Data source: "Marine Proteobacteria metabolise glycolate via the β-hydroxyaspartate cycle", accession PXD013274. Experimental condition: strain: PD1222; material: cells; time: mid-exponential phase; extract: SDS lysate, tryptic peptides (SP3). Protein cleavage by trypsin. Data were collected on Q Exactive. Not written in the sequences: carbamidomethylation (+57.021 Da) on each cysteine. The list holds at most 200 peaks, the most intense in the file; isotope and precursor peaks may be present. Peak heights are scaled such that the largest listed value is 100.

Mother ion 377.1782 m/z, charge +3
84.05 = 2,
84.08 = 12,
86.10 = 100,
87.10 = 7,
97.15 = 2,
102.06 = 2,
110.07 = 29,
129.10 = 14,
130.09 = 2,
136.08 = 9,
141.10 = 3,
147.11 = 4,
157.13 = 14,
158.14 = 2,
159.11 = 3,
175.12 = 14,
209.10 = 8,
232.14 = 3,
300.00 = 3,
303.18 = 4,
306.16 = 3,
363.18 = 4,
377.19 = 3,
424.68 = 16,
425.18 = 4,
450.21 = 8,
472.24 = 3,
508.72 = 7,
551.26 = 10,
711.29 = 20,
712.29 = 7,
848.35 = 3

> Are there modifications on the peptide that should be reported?
No, none to report.

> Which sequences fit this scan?
LPAHCTSMGR, very strong, 99%

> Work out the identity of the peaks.
y1 = 175.12; y2 = 232.14; y3 = 363.18; y4 = 450.21; y5 = 551.26; y6 = 711.29; y7 = 848.35; y7++ = 424.68; y9++ = 508.72; AH internal = 209.10; PAH internal = 306.16; imm L/I = 86.10; imm H = 110.07; imm L/I 13C = 87.10; y7++ 13C = 425.18; y6 13C = 712.29